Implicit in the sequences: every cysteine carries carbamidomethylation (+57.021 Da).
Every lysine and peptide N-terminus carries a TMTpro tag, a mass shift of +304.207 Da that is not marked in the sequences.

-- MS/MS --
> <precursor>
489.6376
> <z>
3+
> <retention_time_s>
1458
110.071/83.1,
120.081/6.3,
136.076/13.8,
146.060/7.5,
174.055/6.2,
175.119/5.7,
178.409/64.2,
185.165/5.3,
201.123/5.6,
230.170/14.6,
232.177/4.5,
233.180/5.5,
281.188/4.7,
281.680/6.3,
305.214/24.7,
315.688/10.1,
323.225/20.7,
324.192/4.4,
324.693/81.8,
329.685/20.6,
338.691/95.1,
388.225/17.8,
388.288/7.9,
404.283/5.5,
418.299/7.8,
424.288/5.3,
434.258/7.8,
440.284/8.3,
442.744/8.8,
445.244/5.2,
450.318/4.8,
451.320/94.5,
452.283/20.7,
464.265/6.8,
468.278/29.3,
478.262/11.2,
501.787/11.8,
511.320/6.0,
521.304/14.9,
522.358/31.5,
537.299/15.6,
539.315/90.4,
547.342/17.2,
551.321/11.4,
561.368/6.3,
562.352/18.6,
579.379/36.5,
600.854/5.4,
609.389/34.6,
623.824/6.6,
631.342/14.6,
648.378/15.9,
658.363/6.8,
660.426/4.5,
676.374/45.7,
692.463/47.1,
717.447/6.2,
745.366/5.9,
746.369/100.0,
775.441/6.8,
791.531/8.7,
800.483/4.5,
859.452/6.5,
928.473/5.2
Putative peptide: FSHVLQK (very high)
Chemical formula: C56[13C]14H113N13[15N]4O16; Mass error: +0.5 ppm; Matched intensity: 51%; Bonds covered: 6 of 6; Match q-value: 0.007; Neutral mass: 1465.891 Da; Residues whose order the peaks leave open: none
Marked peaks: {"immonium H": 110.071, "immonium F": 120.081, "y2-NH3++": 281.680, "intact tag": 305.214, "b3-H2O++": 329.685, "b3++": 338.691, "b4++": 388.225, "a1": 424.288, "y1": 451.320, "b1": 452.283, "a2": 511.320, "b2-H2O": 521.304, "b2": 539.315, "y2-H2O": 561.368, "y2-NH3": 562.352, "y2": 579.379, "a3": 648.378, "b3-H2O": 658.363, "b3": 676.374, "y3": 692.463, "b4": 775.441, "y4": 791.531}

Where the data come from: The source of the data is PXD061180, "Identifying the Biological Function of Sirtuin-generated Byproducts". Species sampled: Homo sapiens. Conditions of this sample: strain: HCT116; material: cell lysate; extract: soluble fraction after 48-58 °C heat gradient; multiplexed treatments: water control, O-acetyl-ADP-ribose, ADP-ribose, nicotinamide, NAD, AMP (1 mM each). enzyme=trypsin. These are HCD spectra acquired on Orbitrap Fusion Lumos.